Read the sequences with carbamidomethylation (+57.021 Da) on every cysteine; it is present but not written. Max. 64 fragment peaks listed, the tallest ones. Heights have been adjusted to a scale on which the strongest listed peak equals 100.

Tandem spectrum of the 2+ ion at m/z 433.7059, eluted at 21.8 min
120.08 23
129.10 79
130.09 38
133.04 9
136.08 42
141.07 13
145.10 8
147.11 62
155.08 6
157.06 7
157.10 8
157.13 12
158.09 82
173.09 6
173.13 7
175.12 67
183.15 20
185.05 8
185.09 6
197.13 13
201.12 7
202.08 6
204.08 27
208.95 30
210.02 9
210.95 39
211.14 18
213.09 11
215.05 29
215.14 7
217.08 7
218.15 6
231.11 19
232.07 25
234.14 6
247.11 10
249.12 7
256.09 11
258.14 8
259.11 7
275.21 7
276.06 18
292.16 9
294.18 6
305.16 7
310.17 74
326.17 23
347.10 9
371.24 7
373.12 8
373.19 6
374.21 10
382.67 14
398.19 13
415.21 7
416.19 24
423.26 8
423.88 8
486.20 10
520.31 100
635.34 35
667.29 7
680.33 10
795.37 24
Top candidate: ACDPIYK
Confidence: 99%
Molecular formula: C38H59N9O12S | Precursor error: -3.6 ppm | Intensity explained: 48% | Backbone bonds with an ion: 6 of 6 | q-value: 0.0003 | Measured neutral mass: 865.397 Da | Residues whose order the peaks leave open: none
Assignments: 147.11: y1 +K, 310.17: y2 +Y, 423.26: y3 +I, 520.31: y4 +P, 635.34: y5 +D, 795.37: y6 +C, 398.19: y6²⁺, 232.07: b2 +AC, 347.10: b3 +D, 129.10: y1-H2O, 130.09: y1-NH3, 292.16: y2-H2O, 204.08: a2, 326.17: internal-DPI, 373.12: internal-CDP, 374.21: internal-PIY, 486.20: internal-CDPI, 133.04: imm. C(cam), 136.08: imm. Y

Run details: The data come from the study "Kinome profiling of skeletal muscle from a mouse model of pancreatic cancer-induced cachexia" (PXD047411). Sample source (organism): Mus musculus. Proteins were cut into peptides with trypsin. Note that the data were acquired on Q Exactive HF with HCD fragmentation.